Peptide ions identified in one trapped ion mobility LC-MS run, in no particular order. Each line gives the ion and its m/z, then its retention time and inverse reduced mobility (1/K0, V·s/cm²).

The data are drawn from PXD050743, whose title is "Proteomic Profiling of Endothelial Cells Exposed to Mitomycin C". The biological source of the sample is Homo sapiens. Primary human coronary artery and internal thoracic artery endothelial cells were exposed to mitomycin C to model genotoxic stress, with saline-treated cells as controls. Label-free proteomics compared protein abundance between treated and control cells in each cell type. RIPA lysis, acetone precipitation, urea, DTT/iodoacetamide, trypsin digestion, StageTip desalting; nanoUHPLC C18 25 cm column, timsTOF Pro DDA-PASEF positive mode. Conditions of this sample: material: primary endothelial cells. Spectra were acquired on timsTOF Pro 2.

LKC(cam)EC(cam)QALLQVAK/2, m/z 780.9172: 22.9 min, 1/K0 1.086
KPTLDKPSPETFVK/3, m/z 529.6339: 18.1 min, 1/K0 0.869
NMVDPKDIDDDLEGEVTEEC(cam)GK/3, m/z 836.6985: 36.9 min, 1/K0 0.922
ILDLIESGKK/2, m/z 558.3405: 24.5 min, 1/K0 0.897
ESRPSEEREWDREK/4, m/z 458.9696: 7.1 min, 1/K0 0.718
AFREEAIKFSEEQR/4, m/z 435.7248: 18.7 min, 1/K0 0.779
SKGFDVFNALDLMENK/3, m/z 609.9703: 56.7 min, 1/K0 0.814
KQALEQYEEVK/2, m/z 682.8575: 12.7 min, 1/K0 0.999
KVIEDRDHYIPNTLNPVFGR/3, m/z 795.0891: 32.4 min, 1/K0 0.940
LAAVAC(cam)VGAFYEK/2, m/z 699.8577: 36.0 min, 1/K0 0.987
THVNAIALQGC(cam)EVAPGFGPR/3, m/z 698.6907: 34.1 min, 1/K0 0.894
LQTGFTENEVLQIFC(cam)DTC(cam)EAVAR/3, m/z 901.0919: 61.3 min, 1/K0 1.066
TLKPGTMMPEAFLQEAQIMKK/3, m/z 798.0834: 50.1 min, 1/K0 1.056
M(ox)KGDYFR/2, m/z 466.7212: 8.4 min, 1/K0 0.830
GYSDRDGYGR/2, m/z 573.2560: 6.5 min, 1/K0 0.913
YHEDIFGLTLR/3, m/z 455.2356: 42.9 min, 1/K0 0.764
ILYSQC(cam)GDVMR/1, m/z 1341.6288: 20.9 min, 1/K0 1.553
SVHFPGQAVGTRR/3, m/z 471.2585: 12.9 min, 1/K0 0.815
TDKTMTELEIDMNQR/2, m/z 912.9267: 28.2 min, 1/K0 1.117
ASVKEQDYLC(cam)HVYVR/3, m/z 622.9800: 21.9 min, 1/K0 0.940
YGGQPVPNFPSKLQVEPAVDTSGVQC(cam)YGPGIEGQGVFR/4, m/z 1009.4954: 51.4 min, 1/K0 1.144
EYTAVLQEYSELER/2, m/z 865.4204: 40.6 min, 1/K0 1.093
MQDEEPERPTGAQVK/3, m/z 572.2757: 9.3 min, 1/K0 0.858
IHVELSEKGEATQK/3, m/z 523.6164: 11.6 min, 1/K0 0.848
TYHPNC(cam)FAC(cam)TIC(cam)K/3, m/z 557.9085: 18.3 min, 1/K0 0.784
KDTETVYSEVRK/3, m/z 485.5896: 8.8 min, 1/K0 0.792
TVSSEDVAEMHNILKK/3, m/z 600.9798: 24.0 min, 1/K0 0.881
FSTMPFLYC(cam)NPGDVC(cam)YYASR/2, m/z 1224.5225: 54.0 min, 1/K0 1.278
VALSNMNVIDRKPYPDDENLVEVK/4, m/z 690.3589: 37.4 min, 1/K0 0.904
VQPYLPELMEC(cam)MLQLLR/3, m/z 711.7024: 64.3 min, 1/K0 0.930
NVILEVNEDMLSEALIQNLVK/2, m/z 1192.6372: 62.6 min, 1/K0 1.302
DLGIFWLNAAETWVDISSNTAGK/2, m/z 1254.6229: 64.1 min, 1/K0 1.327
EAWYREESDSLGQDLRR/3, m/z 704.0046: 27.1 min, 1/K0 0.967
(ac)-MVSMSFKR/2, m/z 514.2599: 30.4 min, 1/K0 0.860
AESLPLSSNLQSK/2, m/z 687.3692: 24.9 min, 1/K0 1.006